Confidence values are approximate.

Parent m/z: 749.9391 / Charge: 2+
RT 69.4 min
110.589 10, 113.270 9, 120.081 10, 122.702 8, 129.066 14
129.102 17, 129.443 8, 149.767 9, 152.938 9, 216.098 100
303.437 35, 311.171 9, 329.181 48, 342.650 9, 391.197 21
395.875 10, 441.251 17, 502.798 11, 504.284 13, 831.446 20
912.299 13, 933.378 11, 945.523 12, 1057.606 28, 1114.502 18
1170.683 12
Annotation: 120.081 = imm(F) | 129.102 = y1-H2O+ | 216.098 = b2+ | 311.171 = b3-H2O+ | 329.181 = b3+ | 391.197 = int. LNY | 441.251 = y3+ | 504.284 = int. LLNY | 831.446 = y6+ | 945.523 = b8+ | 1057.606 = y8+ | 1170.683 = y9+
Match: TNLILLNYIFFK
How sure: secure
Calculated mass: 1497.8595 Da; Explained intensity: 64%; Cleavages seen: 6 of 11; Cleavage: one end was not made by the enzyme; Order not shown by the fragments: T1-N2, N7-Y8, F10-K12

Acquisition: Digestion: trypsin. What were the spectra measured on? Q Exactive HF-X.